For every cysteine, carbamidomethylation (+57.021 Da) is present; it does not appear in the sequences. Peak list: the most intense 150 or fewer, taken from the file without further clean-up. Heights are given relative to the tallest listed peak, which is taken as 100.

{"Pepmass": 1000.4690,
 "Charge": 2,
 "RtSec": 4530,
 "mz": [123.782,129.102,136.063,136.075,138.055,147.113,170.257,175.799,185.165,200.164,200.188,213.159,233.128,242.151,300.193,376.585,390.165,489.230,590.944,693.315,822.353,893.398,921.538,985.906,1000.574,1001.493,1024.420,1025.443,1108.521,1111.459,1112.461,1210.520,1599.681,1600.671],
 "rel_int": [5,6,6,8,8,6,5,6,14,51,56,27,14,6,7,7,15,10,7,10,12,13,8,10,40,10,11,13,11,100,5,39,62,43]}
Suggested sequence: IVSTPYEVSMAENIMCR (firm, 99%)
Chemical formula: C84H138N22O28S3
Calculated mass: 1998.9213 Da
Source protein: Transmembrane 9 superfamily member (552723, A0A7M7RBZ4)
Protein positions: 86-102
Organism: Apis mellifera
Observed mass: 1998.923 Da
Peak annotations: 693.315 = y5 | 822.353 = y6 | 893.398 = y7 | 1024.420 = y8 | 1111.459 = y9 | 1210.520 = y10 | 1599.681 = y13 | 213.159 = b2 | 300.193 = b3 | 185.165 = a2 | 390.165 = internal-PYE | 489.230 = internal-PYEV | 136.075 = Y immonium | 1112.461 = y9+i | 1600.671 = y13+i

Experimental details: Sample species: Apis mellifera. For digestion, trypsin was used. Spectra from Q Exactive.